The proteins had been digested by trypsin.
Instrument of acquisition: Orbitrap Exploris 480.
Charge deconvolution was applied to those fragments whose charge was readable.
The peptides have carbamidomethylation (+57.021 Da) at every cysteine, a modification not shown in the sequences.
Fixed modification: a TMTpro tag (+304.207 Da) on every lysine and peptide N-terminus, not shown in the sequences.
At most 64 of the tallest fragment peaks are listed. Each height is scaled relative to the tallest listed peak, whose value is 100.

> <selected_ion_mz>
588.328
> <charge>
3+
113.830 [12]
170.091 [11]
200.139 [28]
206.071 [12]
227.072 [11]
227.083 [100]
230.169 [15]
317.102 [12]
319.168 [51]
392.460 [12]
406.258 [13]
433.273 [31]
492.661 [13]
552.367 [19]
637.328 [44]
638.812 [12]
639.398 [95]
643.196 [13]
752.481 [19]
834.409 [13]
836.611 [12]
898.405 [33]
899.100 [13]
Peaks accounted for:
552.367 → y2 +TK
639.398 → y3 +S
752.481 → y4 +I
433.273 → b1 +Q
637.328 → b3 +M(+15.99)G
898.405 → b5 +M(+15.99)N
834.409 → b5-CH4SO
Best match: QM(+15.99)GM(+15.99)NIISTK
Posterior probability: 0.99
Mods: oxidation on M2 and oxidation on M4
Formula: C62[13C]14H133N15[15N]4O23S2
Calculated monoisotopic mass: 1761.9614 Da
Stretches of unproven order: M2-G3, M4-N5, T9-K10